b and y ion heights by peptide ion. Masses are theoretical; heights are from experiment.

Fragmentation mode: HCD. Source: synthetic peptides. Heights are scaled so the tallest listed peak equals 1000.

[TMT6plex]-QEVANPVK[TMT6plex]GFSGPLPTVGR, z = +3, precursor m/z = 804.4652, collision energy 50
120.081,200 F immonium
175.119,350 y1
232.140,100 y2
331.209,70 y3
358.229,550 b1
432.257,30 y4
442.253,20 y9²⁺
487.271,1000 b2
529.309,160 y5
586.340,500 b3
642.393,20 y6
657.377,360 b4
662.903,30 b8²⁺
691.414,20 b9²⁺
764.948,20 b10²⁺
771.420,420 b5
796.468,80 y8
808.464,20 b11²⁺
836.975,20 b12²⁺
868.473,40 b6
883.500,70 y9
967.541,40 b7
1030.568,20 y10
1087.589,100 y11

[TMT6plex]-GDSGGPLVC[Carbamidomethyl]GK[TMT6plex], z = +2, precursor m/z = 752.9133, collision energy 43
287.192,180 b1
376.276,220 y1
402.219,1000 b2
433.297,430 y2
489.251,210 b3
546.272,290 b4
593.328,750 y3
603.294,750 b5
692.396,280 y4
700.346,270 b6
813.430,600 b7
902.533,150 y6
912.499,270 b8
959.555,70 y7
1072.529,50 b9
1103.608,100 y9

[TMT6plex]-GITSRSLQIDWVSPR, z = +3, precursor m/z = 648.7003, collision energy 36
175.119,950 y1
272.172,280 y2
287.192,150 b1
359.204,310 y3
372.732,120 b5²⁺
400.276,220 b2
416.248,40 b6²⁺
458.272,120 y4
472.790,60 b7²⁺
501.323,200 b3
536.819,210 b8²⁺
588.355,260 b4
593.361,70 b9²⁺
644.352,670 y5
650.875,1000 b10²⁺

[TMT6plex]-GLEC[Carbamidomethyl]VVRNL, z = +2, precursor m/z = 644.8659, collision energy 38
132.102,80 y1
246.145,160 y2
287.192,330 b1
380.710,20 y6²⁺
400.276,260 b2
402.246,150 y3
501.314,180 y4
522.297,1000 b7²⁺
529.318,530 b3
579.319,330 b8²⁺
600.383,80 y5
689.349,730 b4
760.413,430 y6
788.417,690 b5
887.486,290 b6
889.456,160 y7
1002.540,100 y8

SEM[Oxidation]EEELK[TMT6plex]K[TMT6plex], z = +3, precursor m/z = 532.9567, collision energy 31
217.082,210 b2
364.117,100 b3
367.270,350 y2²⁺
376.276,200 y1
423.812,370 y3²⁺
488.334,610 y4²⁺
493.160,40 b4
552.855,820 y5²⁺
617.376,1000 y6²⁺
622.202,20 b5
690.894,590 y7²⁺
751.245,10 b6

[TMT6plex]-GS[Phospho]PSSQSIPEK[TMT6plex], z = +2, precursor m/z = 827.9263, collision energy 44
287.192,510 b1
376.276,610 y1
454.190,70 b2
505.318,120 y2
602.371,1000 y3
715.455,50 y4
802.487,30 y5

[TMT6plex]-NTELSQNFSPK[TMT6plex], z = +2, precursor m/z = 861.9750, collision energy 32
344.213,190 b1
376.276,140 y1
445.261,100 b2
473.328,1000 y2
560.361,330 y3
574.303,430 b3
687.387,300 b4
707.429,160 y4
774.419,180 b5
821.472,180 y5
902.478,160 b6
949.530,80 y6
1016.521,230 b7
1036.562,250 y7
1149.646,140 y8
1163.589,210 b8
1250.621,320 b9
1278.689,60 y9
1347.674,10 b10
1379.737,70 y10

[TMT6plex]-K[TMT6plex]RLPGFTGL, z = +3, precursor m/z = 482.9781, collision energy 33
132.102,580 y1
189.123,760 y2
290.171,150 y3
294.218,30 b1²⁺
372.268,170 b2²⁺
428.810,100 b3²⁺
505.847,300 b5²⁺
579.382,680 b6²⁺
591.314,60 y6
629.905,750 b7²⁺
658.416,1000 b8²⁺
704.398,30 y7

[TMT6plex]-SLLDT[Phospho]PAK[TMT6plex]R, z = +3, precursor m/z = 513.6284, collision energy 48
175.119,910 y1
266.692,70 y2²⁺
302.211,50 y3²⁺
317.202,860 b1
350.737,1000 y4²⁺
430.286,930 b2
543.370,650 b3
658.397,590 b4
700.467,30 y4